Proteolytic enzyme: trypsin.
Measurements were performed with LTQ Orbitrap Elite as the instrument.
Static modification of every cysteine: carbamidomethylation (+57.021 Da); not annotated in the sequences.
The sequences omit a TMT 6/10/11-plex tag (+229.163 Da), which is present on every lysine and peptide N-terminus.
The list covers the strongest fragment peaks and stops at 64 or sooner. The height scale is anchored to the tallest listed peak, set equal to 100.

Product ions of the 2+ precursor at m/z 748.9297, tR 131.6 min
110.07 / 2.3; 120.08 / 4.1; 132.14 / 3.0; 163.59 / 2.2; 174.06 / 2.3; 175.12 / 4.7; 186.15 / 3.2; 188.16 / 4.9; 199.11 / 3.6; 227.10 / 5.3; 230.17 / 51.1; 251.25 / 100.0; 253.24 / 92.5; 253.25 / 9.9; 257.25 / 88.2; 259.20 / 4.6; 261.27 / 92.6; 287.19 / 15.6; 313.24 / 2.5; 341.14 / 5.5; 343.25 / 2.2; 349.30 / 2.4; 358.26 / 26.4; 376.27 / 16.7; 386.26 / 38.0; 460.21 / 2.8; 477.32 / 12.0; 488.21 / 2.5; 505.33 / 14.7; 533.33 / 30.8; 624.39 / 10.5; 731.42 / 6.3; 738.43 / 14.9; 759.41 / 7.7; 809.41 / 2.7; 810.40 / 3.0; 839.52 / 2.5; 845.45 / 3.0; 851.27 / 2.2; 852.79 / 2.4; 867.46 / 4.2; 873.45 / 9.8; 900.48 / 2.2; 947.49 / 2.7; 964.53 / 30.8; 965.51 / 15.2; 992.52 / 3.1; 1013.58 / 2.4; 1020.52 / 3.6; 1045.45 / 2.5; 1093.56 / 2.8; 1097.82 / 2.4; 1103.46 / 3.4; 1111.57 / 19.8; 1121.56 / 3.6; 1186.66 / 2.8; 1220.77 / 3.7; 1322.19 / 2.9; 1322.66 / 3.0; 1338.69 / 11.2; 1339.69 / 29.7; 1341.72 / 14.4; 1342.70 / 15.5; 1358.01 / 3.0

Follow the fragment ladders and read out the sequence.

Converting the precursor at m/z 748.9297 (2+) to neutral mass gives 1495.845 Da.

y series, read from the C-terminus, beginning at water plus a proton (19.018):
y1 376.27: +357.25 = K(+229.16)
y2 477.32: +101.05 = T
y3 624.39: +147.07 = F
y4 738.43: +114.04 = N
y6 964.53: +226.10 = tentatively E + P, order unknown
Delta mass, final y ion to intact peptide (MH+): 532.32 = tentatively F + R, after taking off the terminal +229.16, order unknown

We read the b series from the N-terminus, starting from a proton (1.007):
b1 287.19: +286.18 = G with the terminal +229.16
b2 386.26: +99.07 = V
b3 533.33: +147.07 = F
b5 759.41: +226.08 = tentatively E + P, order unknown

That gives GVF(226.08 Da)NFTK; these steps do not settle the rest.

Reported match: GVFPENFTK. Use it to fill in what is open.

PE weighs 226.095, for the gap of 226.08.
The peptide's calculated mass is 1495.844 Da.

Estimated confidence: 99%
Annotated peaks: cleaved tag at 230.17, b2 at 386.26, y6 at 964.53, b3 at 533.33, a2 at 358.26, y1 at 376.27, b1 at 287.19, y4 at 738.43, a3 at 505.33, y2 at 477.32, y3 at 624.39, b5 at 759.41, PEN internal at 341.14, a1 at 259.20, F immonium at 120.08, y6-NH3 at 947.49, FPEN internal at 488.21